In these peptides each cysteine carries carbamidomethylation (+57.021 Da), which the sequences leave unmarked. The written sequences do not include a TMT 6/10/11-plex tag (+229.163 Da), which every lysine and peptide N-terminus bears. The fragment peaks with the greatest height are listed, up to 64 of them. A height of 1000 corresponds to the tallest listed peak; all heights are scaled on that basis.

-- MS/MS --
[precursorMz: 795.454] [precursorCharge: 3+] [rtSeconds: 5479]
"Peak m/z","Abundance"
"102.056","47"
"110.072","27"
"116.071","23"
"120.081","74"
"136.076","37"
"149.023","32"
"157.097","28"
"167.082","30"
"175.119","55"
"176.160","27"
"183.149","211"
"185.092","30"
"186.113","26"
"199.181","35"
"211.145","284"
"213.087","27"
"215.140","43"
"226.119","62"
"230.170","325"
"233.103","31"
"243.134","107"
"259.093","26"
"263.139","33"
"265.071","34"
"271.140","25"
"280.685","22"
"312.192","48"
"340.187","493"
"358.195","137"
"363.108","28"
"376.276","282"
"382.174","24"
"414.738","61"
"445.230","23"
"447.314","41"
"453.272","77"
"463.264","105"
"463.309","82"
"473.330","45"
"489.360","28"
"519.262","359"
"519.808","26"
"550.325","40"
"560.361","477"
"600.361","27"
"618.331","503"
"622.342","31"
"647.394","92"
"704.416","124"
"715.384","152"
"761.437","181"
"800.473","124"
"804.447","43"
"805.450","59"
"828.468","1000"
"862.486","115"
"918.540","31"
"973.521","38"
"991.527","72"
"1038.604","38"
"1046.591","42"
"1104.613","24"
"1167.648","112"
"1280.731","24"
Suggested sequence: SSDVPLPLELLETGGSPSK - 99%
Modifications: only the fixed ones | Calculated monoisotopic mass: 2383.3252 Da | Bonds covered: 15 of 18 | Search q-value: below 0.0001 | Organism: Mus musculus | Observed mass: 2383.340 Da | Order not shown by the fragments: S1-D3, P7-L8
Ions assigned:
828.468	b6
618.331	b4
340.187	int. PLE
560.361	y3
519.262	b3
230.170	cleaved tag
211.145	int. PL
376.276	y1
183.149	int. PL-CO
761.437	y6
715.384	b5
800.473	a6
704.416	y5
862.486	y7
1167.648	b9
243.134	int. LE
647.394	y4
463.309	y2
453.272	int. LPLE
991.527	y8
102.056	imm(E)
215.140	int. LE-CO
550.325	int. PLPLE
1038.604	b8
973.521	y8-H2O
167.082	int. SP-H2O
185.092	int. SP
157.097	int. SP-CO
1280.731	b10
1104.613	y9
280.685	y3 2+

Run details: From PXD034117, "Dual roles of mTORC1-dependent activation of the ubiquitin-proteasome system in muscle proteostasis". The sample was obtained from Mus musculus. Sample conditions: material: skeletal muscle. The sample was digested using trypsin. Spectra from Q Exactive HF.